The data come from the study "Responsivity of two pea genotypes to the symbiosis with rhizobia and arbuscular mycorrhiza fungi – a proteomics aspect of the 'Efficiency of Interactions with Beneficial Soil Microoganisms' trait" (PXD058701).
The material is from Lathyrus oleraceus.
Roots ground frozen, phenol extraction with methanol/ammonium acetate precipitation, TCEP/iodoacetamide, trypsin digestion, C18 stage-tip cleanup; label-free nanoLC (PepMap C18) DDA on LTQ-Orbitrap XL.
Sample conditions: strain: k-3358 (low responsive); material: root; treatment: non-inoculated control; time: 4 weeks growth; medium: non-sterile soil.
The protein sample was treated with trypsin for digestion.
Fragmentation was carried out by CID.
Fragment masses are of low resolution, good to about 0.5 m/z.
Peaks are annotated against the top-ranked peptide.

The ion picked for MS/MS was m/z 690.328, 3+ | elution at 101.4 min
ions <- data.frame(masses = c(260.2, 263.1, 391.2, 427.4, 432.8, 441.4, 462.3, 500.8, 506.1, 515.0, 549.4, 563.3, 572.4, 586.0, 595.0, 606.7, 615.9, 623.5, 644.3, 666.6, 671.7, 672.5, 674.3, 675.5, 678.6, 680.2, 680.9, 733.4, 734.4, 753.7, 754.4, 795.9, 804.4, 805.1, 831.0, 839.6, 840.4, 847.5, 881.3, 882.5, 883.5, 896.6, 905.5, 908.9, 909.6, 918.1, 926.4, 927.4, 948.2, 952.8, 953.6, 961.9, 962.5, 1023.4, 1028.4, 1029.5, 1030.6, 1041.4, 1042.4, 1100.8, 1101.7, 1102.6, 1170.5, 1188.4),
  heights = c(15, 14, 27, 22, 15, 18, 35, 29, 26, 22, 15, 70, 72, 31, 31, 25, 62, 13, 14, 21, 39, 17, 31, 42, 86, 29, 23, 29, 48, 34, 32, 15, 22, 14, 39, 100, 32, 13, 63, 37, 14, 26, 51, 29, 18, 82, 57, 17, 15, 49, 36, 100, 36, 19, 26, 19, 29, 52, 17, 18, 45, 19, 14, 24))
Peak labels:
260.2,y2 +IK
391.2,y3 +M
462.3,y4 +A
563.3,y5 +T
839.6,y7 +FE
926.4,y8 +S
1041.4,y9 +D
1188.4,y10 +F
595.0,y10++
918.1,y16++
549.4,b5
734.4,b7 +NA
881.3,b8 +F
441.4,b8++
1028.4,b9 +F
515.0,b9++
572.4,b10++ +D
615.9,b11++ +S
753.7,b13++ +FE
804.4,b14++ +T
905.5,b16++ +AM
896.6,b16-H2O++
961.9,b17++ or y17++
840.4,y7 isotope
927.4,y8 isotope
1029.5,b9 isotope
1042.4,y9 isotope
Best candidate: FSADKNAFFDSFETAMIK, confident, 99%
Elemental formula: C95H137N21O29S | Theoretical neutral mass: 2067.9612 Da | Matched intensity: 53% | Bonds covered: 11 of 17 | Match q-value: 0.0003 | Precursor neutral mass: 2067.962 Da | Residues whose order the peaks leave open: F1-S2, A3-K5, N6-A7, F12-E13, I17-K18